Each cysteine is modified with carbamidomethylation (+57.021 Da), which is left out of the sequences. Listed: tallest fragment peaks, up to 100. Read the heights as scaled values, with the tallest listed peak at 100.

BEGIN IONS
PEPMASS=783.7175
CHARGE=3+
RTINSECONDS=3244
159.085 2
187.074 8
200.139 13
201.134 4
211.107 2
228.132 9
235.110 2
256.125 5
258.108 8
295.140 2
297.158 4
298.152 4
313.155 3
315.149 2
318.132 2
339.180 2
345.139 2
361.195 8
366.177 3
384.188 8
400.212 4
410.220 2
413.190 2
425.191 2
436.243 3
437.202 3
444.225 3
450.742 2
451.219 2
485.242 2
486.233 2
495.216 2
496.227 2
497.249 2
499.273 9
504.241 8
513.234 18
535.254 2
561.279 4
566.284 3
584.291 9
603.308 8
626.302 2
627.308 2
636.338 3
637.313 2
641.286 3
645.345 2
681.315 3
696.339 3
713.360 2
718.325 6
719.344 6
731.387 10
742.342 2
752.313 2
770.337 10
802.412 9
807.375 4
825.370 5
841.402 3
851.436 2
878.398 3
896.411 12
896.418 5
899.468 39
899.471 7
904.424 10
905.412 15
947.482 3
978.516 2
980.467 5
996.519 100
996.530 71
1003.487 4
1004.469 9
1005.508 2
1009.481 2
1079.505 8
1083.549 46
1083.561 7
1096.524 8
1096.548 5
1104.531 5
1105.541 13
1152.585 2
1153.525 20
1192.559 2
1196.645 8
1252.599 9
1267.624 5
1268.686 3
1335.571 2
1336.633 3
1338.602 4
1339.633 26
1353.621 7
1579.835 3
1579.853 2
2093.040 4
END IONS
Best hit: DAAPASQEPSQALSPPAGLAEWR
Confidence in the match: 99%
Modified residues: none; Molecular formula: C102H157N29O35; Theoretical neutral mass: 2348.1397 Da; Precursor mass error: -3.8 ppm; Cleavages seen: 13 of 22; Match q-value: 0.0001; Stretches of unproven order: D1-A2, P4-S6, P9-A12, G18-L19, A20-E21, W22-R23
Fragment matches: y2 = 361.20, y4 = 561.28, y6 = 731.39, y7 = 802.41, y8 = 899.47, y9 = 996.53, y10 = 1083.56, y11 = 1196.65, y15 = 1579.84, b2 = 187.07, b3 = 258.11, b6 = 513.23, b7 = 641.29, b8 = 770.34, b12 = 1153.53, b14 = 1353.62, y6-H2O = 713.36, y9-H2O = 978.52, b6-H2O = 495.22, b8-H2O = 752.31, a8 = 742.34, int(SQE) = 345.14, int(PASQ) = 384.19

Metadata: Protein digestion was performed with trypsin.